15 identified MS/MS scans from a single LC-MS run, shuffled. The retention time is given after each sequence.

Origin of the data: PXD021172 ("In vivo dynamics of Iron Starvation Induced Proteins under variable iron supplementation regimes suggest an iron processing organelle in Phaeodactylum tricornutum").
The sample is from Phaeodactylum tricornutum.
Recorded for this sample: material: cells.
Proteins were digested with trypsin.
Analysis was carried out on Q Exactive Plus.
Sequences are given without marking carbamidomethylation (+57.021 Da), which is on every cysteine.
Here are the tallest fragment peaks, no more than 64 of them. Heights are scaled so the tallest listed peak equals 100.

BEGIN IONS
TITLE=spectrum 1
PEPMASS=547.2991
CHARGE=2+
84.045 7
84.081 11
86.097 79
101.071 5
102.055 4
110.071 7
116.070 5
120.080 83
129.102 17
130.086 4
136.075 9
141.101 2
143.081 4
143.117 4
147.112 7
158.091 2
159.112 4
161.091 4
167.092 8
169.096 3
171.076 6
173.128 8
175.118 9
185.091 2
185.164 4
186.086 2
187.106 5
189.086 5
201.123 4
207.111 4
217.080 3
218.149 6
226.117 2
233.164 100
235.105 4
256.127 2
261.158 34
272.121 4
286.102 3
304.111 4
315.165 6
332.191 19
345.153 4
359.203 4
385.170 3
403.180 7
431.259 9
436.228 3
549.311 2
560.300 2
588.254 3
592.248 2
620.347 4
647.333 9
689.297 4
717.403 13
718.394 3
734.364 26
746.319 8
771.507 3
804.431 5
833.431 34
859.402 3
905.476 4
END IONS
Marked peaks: [(233.164, "a2"), (120.080, "imm F"), (86.097, "imm L/I"), (833.431, "y8"), (261.158, "b2"), (734.364, "y7"), (332.191, "y3"), (129.102, "y1-H2O"), (84.081, "imm K-NH3"), (431.259, "y4"), (647.333, "y6"), (403.180, "int(VSSE)"), (147.112, "y1"), (84.045, "imm E-H2O"), (315.165, "y3-NH3"), (218.149, "y2"), (187.106, "int(VS)"), (189.086, "int(SE-CO)"), (201.123, "y2-NH3"), (102.055, "imm E"), (304.111, "int(SSE)"), (130.086, "y1-NH3"), (159.112, "int(VS-CO)"), (286.102, "int(SSE-H2O)"), (169.096, "int(VS-H2O)"), (217.080, "int(SE)"), (560.300, "y5"), (186.086, "int(NA)"), (158.091, "int(NA-CO)")]
Assignment: FIVSSEVNAK
Chance of being right: 0.99
Could also be: none found
Eluted at 30.6 min

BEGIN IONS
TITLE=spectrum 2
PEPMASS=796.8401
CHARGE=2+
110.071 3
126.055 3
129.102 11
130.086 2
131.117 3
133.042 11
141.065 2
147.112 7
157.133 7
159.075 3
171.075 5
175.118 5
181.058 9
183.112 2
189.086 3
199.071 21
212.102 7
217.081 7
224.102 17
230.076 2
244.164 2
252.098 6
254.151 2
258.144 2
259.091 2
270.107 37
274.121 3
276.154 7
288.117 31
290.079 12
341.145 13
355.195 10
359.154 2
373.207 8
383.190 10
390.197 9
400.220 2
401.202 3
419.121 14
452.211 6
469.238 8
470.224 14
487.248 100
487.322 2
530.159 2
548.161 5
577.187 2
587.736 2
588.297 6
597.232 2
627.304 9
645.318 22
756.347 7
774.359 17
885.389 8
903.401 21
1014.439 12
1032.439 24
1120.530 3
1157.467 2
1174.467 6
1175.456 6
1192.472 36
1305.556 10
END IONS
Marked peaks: [(487.248, "y4"), (270.107, "b3-H2O"), (1192.472, "y10"), (288.117, "b3"), (1032.439, "y9"), (645.318, "y6"), (199.071, "b2-H2O"), (903.401, "y8"), (774.359, "y7"), (470.224, "y4-NH3"), (419.121, "int(CEE)"), (341.145, "int(PNE)"), (290.079, "int(CE)"), (1014.439, "y9-H2O"), (133.042, "imm C(cam)"), (129.102, "y1-H2O"), (383.190, "b4-H2O"), (1305.556, "y11"), (390.197, "y3"), (627.304, "y6-H2O"), (885.389, "y8-H2O"), (469.238, "y4-H2O"), (373.207, "a4"), (147.112, "y1"), (276.154, "y2"), (217.081, "b2"), (756.347, "y7-H2O"), (212.102, "int(PN)"), (1174.467, "y10-H2O"), (1175.456, "y10-NH3"), (588.297, "y5"), (548.161, "int(CEEE)"), (274.121, "int(LC)"), (189.086, "a2"), (159.075, "int(SA)"), (401.202, "b4"), (130.086, "y1-NH3"), (258.144, "y2-H2O"), (587.736, "y10-H2O^2"), (141.065, "int(SA-H2O)"), (259.091, "int(EE)")]
Assignment: ESALCEEEGTPNEK
Chance of being right: 0.99
Could also be: none found
Eluted at 21.0 min

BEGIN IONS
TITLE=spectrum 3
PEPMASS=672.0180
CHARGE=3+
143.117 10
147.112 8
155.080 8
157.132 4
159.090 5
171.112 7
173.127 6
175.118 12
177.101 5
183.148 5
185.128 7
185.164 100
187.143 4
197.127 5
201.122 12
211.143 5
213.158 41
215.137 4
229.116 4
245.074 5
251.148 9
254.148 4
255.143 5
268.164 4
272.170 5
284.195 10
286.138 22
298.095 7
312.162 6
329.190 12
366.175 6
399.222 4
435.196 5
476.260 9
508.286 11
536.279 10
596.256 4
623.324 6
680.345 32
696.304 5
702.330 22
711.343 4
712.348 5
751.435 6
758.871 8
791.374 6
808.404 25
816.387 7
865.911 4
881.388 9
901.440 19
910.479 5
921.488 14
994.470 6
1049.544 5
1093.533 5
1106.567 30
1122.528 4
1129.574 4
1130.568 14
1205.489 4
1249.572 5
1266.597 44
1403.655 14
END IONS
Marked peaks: [(185.164, "a2"), (1266.597, "y11"), (213.158, "b2"), (680.345, "y6"), (1106.567, "y10"), (808.404, "y7"), (702.330, "y12^2"), (286.138, "int(AVD)"), (901.440, "y16^2"), (1403.655, "y12"), (921.488, "y8"), (201.122, "int(DL-CO)"), (329.190, "y3"), (175.118, "y1"), (284.195, "b3"), (143.117, "int(AV-CO)"), (251.148, "int(LH)"), (476.260, "y4"), (155.080, "int(GP)"), (758.871, "y13^2"), (816.387, "y14^2"), (298.095, "int(HC)"), (185.128, "int(IA)"), (171.112, "int(AV)"), (366.175, "int(DLH)"), (791.374, "y7-NH3"), (623.324, "y5"), (312.162, "y3-NH3"), (272.170, "y2"), (1093.533, "b10"), (255.143, "y2-NH3"), (1049.544, "y9"), (1249.572, "y11-NH3"), (157.132, "int(IA-CO)"), (399.222, "int(IAVD)"), (865.911, "y15^2"), (229.116, "int(DL)")]
Assignment: VIAVDLHCGQIQGFFGPR
Chance of being right: 0.99
Could also be: none found
Eluted at 59.0 min

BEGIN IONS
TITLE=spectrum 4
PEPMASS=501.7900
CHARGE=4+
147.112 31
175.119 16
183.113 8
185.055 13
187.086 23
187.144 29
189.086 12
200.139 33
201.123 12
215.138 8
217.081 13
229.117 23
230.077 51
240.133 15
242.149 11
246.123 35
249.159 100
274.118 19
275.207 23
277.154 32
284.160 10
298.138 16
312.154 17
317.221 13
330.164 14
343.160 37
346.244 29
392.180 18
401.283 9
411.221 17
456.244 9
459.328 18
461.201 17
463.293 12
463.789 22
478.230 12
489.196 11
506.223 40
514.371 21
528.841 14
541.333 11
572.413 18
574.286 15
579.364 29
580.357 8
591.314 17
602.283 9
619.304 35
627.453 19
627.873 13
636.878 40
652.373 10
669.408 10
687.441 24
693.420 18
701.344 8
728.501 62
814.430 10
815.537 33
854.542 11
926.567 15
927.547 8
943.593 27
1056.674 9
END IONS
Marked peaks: [(249.159, "a2"), (230.077, "int(DN)"), (506.223, "b4"), (636.878, "y11^2"), (343.160, "int(IDN)"), (619.304, "b5"), (200.139, "int(AK)"), (815.537, "y7"), (277.154, "b2"), (147.112, "y1"), (579.364, "y10^2"), (346.244, "y3"), (187.144, "int(TI-CO)"), (943.593, "y8"), (687.441, "y6"), (229.117, "int(ID)"), (275.207, "y2"), (463.789, "y8-NH3^2"), (392.180, "b3"), (693.420, "y12^2"), (572.413, "y5"), (459.328, "y4"), (312.154, "int(LDT-H2O)"), (591.314, "a5"), (926.567, "y8-NH3"), (330.164, "int(LDT)"), (528.841, "y9^2"), (627.873, "y11-H2O^2"), (217.081, "int(DT)"), (189.086, "int(DT-CO)"), (463.293, "y8-H2O^2"), (201.123, "int(ID-CO)"), (478.230, "a4"), (242.149, "int(IQ)"), (489.196, "b4-NH3"), (602.283, "b5-NH3"), (456.244, "int(IDNL)"), (1056.674, "y9"), (215.138, "int(TI)")]
Assignment: YIDNLLDTIQKDLLAKK
Chance of being right: 0.99
Could also be: none found
Eluted at 68.7 min

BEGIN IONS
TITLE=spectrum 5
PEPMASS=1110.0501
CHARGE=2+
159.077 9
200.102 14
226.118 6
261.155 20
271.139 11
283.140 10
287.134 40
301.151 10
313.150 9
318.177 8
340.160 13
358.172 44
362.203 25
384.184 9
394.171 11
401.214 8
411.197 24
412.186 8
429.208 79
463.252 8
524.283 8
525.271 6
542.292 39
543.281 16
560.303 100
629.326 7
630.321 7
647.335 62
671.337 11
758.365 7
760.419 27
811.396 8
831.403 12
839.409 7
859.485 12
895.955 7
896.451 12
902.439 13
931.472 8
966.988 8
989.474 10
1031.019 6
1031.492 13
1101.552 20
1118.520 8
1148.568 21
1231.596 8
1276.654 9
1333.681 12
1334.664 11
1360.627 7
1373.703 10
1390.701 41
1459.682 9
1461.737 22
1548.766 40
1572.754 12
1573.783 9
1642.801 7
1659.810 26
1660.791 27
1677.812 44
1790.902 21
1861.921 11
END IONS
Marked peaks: [(560.303, "y5"), (429.208, "b5"), (647.335, "y6"), (358.172, "b4"), (1677.812, "y16"), (1390.701, "y13"), (1548.766, "y15"), (287.134, "b3"), (542.292, "b6"), (760.419, "y7"), (1660.791, "y16-NH3"), (1659.810, "b17"), (362.203, "y3"), (411.197, "b5-H2O"), (1461.737, "y14"), (1148.568, "y10"), (1790.902, "y17"), (261.155, "y2"), (1101.552, "p-NH3^2"), (543.281, "y5-NH3"), (200.102, "int(AQ)"), (340.160, "b4-H2O"), (1333.681, "y12"), (896.451, "y17^2 isotope"), (859.485, "y8"), (1572.754, "b16"), (271.139, "int(AQA)"), (671.337, "b7"), (1861.921, "y18"), (159.077, "b2"), (1459.682, "b15"), (1276.654, "y11"), (524.283, "b6-H2O"), (463.252, "y4"), (412.186, "b5-NH3"), (966.988, "y19^2"), (931.472, "y18^2"), (401.214, "a5"), (811.396, "b9-H2O"), (1360.627, "b14"), (758.365, "b8"), (629.326, "y6-H2O"), (895.955, "y17^2"), (839.409, "y16^2"), (1031.019, "y20^2"), (525.271, "b6-NH3")]
Assignment: SAQAAIESAGGKCEVLSPTTNK
Chance of being right: 0.99
Could also be: none found
Eluted at 30.4 min

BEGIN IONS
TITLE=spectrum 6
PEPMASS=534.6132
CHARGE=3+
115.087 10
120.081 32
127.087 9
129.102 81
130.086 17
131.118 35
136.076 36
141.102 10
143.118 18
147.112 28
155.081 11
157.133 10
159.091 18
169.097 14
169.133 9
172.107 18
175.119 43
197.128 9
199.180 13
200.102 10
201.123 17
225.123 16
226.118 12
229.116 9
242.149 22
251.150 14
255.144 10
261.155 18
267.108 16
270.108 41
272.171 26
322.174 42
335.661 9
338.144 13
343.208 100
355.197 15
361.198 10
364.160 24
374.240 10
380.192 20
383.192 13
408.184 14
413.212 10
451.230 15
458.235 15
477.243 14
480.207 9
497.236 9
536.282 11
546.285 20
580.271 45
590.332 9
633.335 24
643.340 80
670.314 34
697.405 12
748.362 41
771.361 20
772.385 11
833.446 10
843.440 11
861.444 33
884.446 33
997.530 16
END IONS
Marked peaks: [(343.208, "y3"), (175.119, "y1"), (322.174, "b3-NH3"), (670.314, "y6"), (884.446, "y8"), (364.160, "int(PEH)"), (242.149, "b2"), (380.192, "int(EHL)"), (771.361, "y7"), (172.107, "y3^2"), (997.530, "y9"), (225.123, "b2-NH3"), (458.235, "y4"), (477.243, "int(PEHL)"), (335.661, "y6^2"), (590.332, "int(PEHLL)")]
Assignment: IQPEHLLTPDDPAR
Chance of being right: 0.99
Could also be: none found
Eluted at 34.4 min

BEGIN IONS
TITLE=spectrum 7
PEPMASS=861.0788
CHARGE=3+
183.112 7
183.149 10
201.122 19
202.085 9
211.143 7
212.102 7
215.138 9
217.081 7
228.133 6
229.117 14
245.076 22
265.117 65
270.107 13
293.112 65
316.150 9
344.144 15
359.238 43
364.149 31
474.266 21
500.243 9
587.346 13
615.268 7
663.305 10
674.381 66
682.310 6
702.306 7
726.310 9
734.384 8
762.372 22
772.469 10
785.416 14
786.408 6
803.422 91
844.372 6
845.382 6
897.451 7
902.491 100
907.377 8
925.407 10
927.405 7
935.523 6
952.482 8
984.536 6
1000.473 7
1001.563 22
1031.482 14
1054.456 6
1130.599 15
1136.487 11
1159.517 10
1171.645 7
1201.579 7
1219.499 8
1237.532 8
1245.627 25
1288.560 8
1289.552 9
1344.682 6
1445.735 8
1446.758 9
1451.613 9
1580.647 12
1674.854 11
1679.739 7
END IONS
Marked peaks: [(902.491, "y8"), (803.422, "y7"), (674.381, "y6"), (265.117, "a2"), (293.112, "b2"), (359.238, "y3"), (364.149, "b3"), (1245.627, "y11"), (1001.563, "y9"), (245.076, "int(DE)"), (474.266, "y4"), (201.122, "int(TV)"), (344.144, "int(VDE)"), (1130.599, "y10"), (229.117, "int(EV)"), (785.416, "y7-H2O"), (587.346, "y5"), (1580.647, "b13"), (1674.854, "y15"), (1136.487, "b9"), (726.310, "b12^2"), (1451.613, "b12"), (316.150, "int(TVD)"), (1219.499, "b10-H2O"), (1445.735, "y13"), (907.377, "b7"), (1237.532, "b10"), (183.112, "int(TV-H2O)"), (897.451, "y16-H2O^2"), (1679.739, "b14"), (217.081, "int(ES)"), (1344.682, "y12"), (984.536, "y9-NH3"), (786.408, "y7-NH3")]
Assignment: YEAYGWHTQTVDEVVESLDALR
Chance of being right: 0.99
Could also be: none found
Eluted at 74.4 min

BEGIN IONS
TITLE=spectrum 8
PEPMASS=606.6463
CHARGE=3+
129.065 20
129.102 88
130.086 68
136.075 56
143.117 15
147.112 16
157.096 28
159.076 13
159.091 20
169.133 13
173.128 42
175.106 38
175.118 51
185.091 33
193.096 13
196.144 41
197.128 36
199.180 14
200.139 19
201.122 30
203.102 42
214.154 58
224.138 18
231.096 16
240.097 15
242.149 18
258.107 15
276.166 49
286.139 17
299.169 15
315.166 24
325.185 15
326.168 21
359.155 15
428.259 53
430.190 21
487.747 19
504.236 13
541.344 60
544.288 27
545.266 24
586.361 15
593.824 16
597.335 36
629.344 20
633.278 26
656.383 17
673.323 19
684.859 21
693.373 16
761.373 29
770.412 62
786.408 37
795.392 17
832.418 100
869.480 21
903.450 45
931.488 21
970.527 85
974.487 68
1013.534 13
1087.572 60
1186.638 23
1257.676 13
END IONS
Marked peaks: [(832.418, "y7"), (974.487, "y9"), (1087.572, "y10"), (175.118, "y1"), (903.450, "y8"), (203.102, "b2"), (175.106, "a2"), (185.091, "b2-H2O"), (761.373, "y6"), (544.288, "y10^2"), (633.278, "y5"), (1186.638, "y11"), (430.190, "int(TEQA)"), (684.859, "y13-NH3^2"), (629.344, "y12^2"), (487.747, "y9^2"), (286.139, "b3-H2O"), (593.824, "y11^2"), (693.373, "y13^2"), (359.155, "int(TEQ)"), (299.169, "int(QAV)"), (504.236, "y4"), (1257.676, "y12")]
Assignment: TTTEQAVIAAAKEEAER
Chance of being right: 0.99
Could also be: none found
Eluted at 42.8 min

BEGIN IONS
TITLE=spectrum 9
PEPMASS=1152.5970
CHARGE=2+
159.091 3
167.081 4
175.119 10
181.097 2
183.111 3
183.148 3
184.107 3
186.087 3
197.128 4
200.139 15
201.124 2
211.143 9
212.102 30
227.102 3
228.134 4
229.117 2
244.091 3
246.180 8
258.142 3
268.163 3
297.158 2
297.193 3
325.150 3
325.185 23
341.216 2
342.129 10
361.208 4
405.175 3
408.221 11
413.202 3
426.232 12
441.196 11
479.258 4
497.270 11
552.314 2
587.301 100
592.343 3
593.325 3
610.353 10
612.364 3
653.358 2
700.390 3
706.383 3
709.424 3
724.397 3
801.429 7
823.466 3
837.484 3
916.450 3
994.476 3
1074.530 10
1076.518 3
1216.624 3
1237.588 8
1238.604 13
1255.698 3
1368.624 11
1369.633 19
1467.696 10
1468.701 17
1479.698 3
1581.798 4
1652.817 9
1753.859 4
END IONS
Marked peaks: [(587.301, "y5"), (212.102, "int(PN)"), (325.185, "b3"), (1468.701, "y13 isotope"), (200.139, "a2"), (426.232, "int(PNLT)"), (497.270, "int(PNLTA)"), (1368.624, "y12"), (441.196, "int(PEDV)"), (610.353, "int(PNLTAL)"), (342.129, "int(PED)"), (1074.530, "y10"), (1467.696, "y13"), (211.143, "int(LP)"), (246.180, "y2"), (1237.588, "y11"), (801.429, "y7"), (228.134, "b2"), (361.208, "y3"), (916.450, "y8"), (184.107, "int(PN-CO)"), (724.397, "b7"), (700.390, "y6"), (837.484, "b8"), (227.102, "int(PE)"), (706.383, "b7-H2O"), (297.193, "a3"), (183.148, "int(LP-CO)"), (552.314, "b5"), (653.358, "b6")]
Assignment: NLPNLTALVMYGTDTIPEDVK
Chance of being right: 0.99
Could also be: none found
Eluted at 81.6 min

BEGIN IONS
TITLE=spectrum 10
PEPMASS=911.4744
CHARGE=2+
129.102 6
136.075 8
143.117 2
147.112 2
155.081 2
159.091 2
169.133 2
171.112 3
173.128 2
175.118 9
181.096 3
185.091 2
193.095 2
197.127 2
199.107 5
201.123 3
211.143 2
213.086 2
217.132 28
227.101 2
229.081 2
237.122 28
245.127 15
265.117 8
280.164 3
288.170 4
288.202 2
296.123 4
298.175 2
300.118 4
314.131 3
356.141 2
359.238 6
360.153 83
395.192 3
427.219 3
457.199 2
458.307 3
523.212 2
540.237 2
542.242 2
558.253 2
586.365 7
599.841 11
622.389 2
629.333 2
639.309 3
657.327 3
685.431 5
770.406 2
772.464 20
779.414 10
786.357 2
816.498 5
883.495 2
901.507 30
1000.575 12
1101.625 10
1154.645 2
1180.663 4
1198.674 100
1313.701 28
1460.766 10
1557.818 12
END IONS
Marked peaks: [(1198.674, "y11"), (360.153, "int(PFD)"), (901.507, "y8"), (1313.701, "y12"), (217.132, "int(PF-CO)"), (237.122, "a2"), (772.464, "y7"), (245.127, "int(PF)"), (1000.575, "y9"), (1557.818, "y14"), (599.841, "y11^2"), (779.414, "y14^2"), (1101.625, "y10"), (1460.766, "y13"), (175.118, "y1"), (265.117, "b2"), (136.075, "imm Y"), (586.365, "y5"), (359.238, "y3"), (685.431, "y6"), (199.107, "int(PT)"), (1180.663, "y11-H2O"), (296.123, "int(DPT-H2O)"), (427.219, "int(PTVE)"), (181.096, "int(PT-H2O)"), (280.164, "int(PTV-H2O)"), (458.307, "y4"), (171.112, "int(VA)"), (314.131, "int(DPT)"), (201.123, "int(TV)"), (288.202, "y2"), (770.406, "y14-H2O^2"), (558.253, "int(PFDPT)"), (173.128, "int(TV-CO)"), (883.495, "y8-H2O"), (298.175, "int(PTV)"), (143.117, "int(VA-CO)"), (213.086, "int(DP)"), (185.091, "int(DP-CO)")]
Assignment: TYPFDPTVESVQVALR
Chance of being right: 0.99
Could also be: none found
Eluted at 65.7 min

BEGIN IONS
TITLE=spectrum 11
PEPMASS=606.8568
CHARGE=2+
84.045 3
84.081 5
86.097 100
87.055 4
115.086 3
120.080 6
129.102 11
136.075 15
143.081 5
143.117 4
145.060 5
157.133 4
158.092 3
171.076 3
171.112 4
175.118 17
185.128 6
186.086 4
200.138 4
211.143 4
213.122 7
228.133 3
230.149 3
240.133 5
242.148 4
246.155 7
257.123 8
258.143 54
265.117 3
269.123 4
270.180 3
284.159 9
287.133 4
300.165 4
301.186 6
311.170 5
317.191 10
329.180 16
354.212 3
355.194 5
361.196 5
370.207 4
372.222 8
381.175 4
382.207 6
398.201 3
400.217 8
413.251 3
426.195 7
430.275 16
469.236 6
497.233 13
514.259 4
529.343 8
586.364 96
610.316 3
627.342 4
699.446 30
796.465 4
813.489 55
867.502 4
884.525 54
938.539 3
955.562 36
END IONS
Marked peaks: [(86.097, "imm L/I"), (586.364, "y6"), (813.489, "y8"), (258.143, "b3"), (884.525, "y9"), (955.562, "y10"), (699.446, "y7"), (175.118, "y1"), (430.275, "y4"), (329.180, "b4"), (497.233, "b6-NH3"), (317.191, "y3"), (529.343, "y5"), (257.123, "int(AAN)"), (372.222, "a5"), (400.217, "b5"), (246.155, "y2"), (185.128, "int(LA)"), (301.186, "a4"), (382.207, "b5-H2O"), (145.060, "b2"), (311.170, "b4-H2O"), (143.081, "int(AA)"), (240.133, "b3-H2O"), (796.465, "y8-NH3"), (200.138, "int(NI-CO)"), (300.165, "y3-NH3"), (157.133, "int(LA-CO)"), (514.259, "b6"), (242.148, "int(GLA)"), (87.055, "imm N"), (143.117, "int(GL-CO)"), (186.086, "int(AN)"), (867.502, "y9-NH3"), (370.207, "int(LAAN)"), (627.342, "b7"), (171.112, "int(GL)"), (230.149, "a3"), (228.133, "int(NI)"), (270.180, "int(IGV)"), (938.539, "y10-NH3"), (610.316, "b7-NH3"), (115.086, "int(AA-CO)"), (158.092, "y1-NH3"), (413.251, "y4-NH3")]
Assignment: SGLAANIGVLAAR
Chance of being right: 0.99
Could also be: none found
Eluted at 48.8 min

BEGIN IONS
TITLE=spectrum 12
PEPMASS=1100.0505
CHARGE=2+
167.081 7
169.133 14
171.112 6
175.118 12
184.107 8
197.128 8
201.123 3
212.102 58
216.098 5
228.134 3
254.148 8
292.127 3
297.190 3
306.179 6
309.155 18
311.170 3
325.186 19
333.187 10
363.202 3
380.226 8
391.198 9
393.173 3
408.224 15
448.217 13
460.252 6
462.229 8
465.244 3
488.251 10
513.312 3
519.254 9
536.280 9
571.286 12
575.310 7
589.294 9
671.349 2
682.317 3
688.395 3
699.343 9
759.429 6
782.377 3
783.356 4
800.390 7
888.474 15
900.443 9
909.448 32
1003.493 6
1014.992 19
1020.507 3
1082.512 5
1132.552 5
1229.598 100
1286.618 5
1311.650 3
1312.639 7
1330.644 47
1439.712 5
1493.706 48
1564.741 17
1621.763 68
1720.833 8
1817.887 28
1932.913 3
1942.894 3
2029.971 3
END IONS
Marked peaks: [(1229.598, "y11"), (1621.763, "y15"), (212.102, "int(PN)"), (1493.706, "y13"), (1330.644, "y12"), (909.448, "y17^2"), (1817.887, "y17"), (1014.992, "y19^2"), (325.186, "int(PVGA)"), (309.155, "int(PNP)"), (1564.741, "y14"), (408.224, "int(VPNP)"), (888.474, "y8"), (169.133, "int(VP-CO)"), (175.118, "y1"), (333.187, "y3"), (488.251, "int(PVGAY)"), (536.280, "int(PNPVGA)"), (391.198, "int(VGAY)"), (589.294, "int(PVGAYT)"), (900.443, "y17-H2O^2"), (254.148, "int(PVG)"), (184.107, "int(PN-CO)"), (197.128, "int(VP)"), (462.229, "y4"), (1720.833, "y16"), (575.310, "y5"), (1312.639, "y12-H2O"), (171.112, "b2"), (1003.493, "y9"), (759.429, "y7"), (1132.552, "y10"), (311.170, "int(VPN)"), (688.395, "y6"), (292.127, "int(GAY)"), (393.173, "int(GAYT)"), (465.244, "int(PNPVG)"), (228.134, "int(VGA)")]
Assignment: AVPNPVGAYTPEDEALLESAR
Chance of being right: 0.99
Could also be: none found
Eluted at 59.2 min

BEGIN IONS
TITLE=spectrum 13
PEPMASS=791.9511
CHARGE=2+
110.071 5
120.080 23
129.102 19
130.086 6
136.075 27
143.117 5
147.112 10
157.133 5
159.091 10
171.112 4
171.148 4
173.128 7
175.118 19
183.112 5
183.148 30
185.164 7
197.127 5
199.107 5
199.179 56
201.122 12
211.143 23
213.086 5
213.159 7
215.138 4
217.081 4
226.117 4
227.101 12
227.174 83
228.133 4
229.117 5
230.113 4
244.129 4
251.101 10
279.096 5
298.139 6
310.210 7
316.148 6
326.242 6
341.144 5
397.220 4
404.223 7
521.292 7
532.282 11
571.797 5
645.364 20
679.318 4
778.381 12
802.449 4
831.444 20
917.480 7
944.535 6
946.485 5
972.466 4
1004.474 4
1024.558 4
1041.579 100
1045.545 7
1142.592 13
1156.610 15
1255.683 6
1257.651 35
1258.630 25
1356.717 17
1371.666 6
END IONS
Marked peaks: [(1041.579, "y9"), (227.174, "b2"), (199.179, "a2"), (1257.651, "y11"), (183.148, "int(PL-CO)"), (211.143, "int(PL)"), (831.444, "y7"), (645.364, "y6"), (175.118, "y1"), (1356.717, "y12"), (1156.610, "y10"), (201.122, "int(VT)"), (532.282, "y5"), (159.091, "imm W"), (185.164, "int(LV-CO)"), (213.159, "int(LV)"), (173.128, "int(VT-CO)"), (404.223, "y4"), (521.292, "y9^2"), (326.242, "b3"), (298.139, "int(VTD-H2O)"), (316.148, "int(VTD)"), (944.535, "y8"), (183.112, "int(VT-H2O)"), (213.086, "int(DP)"), (397.220, "int(PLW)"), (1024.558, "y9-NH3"), (230.113, "int(SAA)"), (217.081, "int(TD)")]
Assignment: ILVTDPLWLQSAAR
Chance of being right: 0.99
Could also be: none found
Eluted at 66.4 min

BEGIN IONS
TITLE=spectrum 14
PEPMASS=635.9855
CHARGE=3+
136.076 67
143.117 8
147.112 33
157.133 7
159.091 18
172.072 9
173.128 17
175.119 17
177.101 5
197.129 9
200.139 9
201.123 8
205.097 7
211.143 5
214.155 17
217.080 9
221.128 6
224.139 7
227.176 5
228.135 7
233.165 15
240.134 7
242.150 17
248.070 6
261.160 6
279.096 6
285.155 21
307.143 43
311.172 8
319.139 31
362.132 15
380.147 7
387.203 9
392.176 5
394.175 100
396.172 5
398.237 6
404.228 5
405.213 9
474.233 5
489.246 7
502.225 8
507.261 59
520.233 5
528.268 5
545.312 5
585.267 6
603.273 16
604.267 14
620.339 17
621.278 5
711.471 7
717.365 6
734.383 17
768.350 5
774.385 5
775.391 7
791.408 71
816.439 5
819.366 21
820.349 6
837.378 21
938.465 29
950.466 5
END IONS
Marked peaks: [(394.175, "y3"), (791.408, "y7"), (136.076, "imm Y"), (507.261, "y4"), (307.143, "y2"), (147.112, "y1"), (319.139, "int(FGN)"), (938.465, "y8"), (285.155, "int(GNI)"), (837.378, "b7-H2O"), (173.128, "int(SL-CO)"), (242.150, "b2"), (214.155, "a2"), (734.383, "y6"), (620.339, "y5"), (603.273, "b5-H2O"), (233.165, "int(LF-CO)"), (362.132, "int(YDT-H2O)"), (604.267, "b5-NH3"), (200.139, "int(NI-CO)"), (405.213, "b3"), (217.080, "int(DT)"), (172.072, "int(GN)"), (387.203, "b3-H2O"), (201.123, "int(SL)"), (502.225, "b4-H2O"), (205.097, "int(FG)"), (489.246, "y4-H2O"), (224.139, "b2-H2O"), (228.135, "int(NI)"), (380.147, "int(YDT)"), (717.365, "y6-NH3"), (279.096, "int(YD)"), (248.070, "int(SC)"), (398.237, "int(GNIL)"), (261.160, "int(LF)"), (520.233, "b4"), (227.176, "int(IL)"), (774.385, "y7-NH3"), (621.278, "b5"), (768.350, "b6"), (950.466, "b8-H2O"), (177.101, "int(FG-CO)")]
Assignment: QLYDTFSLFGNILSCK
Chance of being right: 0.99
Could also be: none found
Eluted at 84.4 min

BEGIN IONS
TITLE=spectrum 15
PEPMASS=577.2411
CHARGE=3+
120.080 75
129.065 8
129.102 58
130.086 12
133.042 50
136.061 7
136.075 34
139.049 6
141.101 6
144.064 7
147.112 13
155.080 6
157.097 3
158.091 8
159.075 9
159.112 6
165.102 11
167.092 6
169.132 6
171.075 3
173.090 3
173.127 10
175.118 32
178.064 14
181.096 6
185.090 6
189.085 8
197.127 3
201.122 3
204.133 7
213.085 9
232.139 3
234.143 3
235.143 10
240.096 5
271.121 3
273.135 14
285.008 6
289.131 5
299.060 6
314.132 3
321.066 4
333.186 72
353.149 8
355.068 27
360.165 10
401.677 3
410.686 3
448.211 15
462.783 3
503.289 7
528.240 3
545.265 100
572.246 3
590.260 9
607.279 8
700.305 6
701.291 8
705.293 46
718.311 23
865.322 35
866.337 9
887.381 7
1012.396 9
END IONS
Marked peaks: [(545.265, "y5"), (120.080, "imm F"), (333.186, "y3"), (133.042, "a1"), (705.293, "y6"), (865.322, "y7"), (175.118, "y1"), (718.311, "b6"), (448.211, "y4"), (273.135, "y5^2"), (360.165, "b3"), (159.075, "int(TG)"), (213.085, "int(PD)"), (590.260, "b5"), (1012.396, "y8"), (158.091, "y1-NH3"), (353.149, "y6^2"), (701.291, "b6-NH3"), (155.080, "int(AT-H2O)"), (700.305, "b6-H2O"), (185.090, "int(PD-CO)"), (289.131, "b2"), (321.066, "int(CC)"), (232.139, "y2"), (528.240, "y5-NH3"), (572.246, "b5-H2O"), (173.090, "int(AT)"), (271.121, "b2-H2O"), (314.132, "int(PDT)")]
Assignment: CKATEQFCCPDTGR
Chance of being right: 0.98
Could also be: none found
Eluted at 19.2 min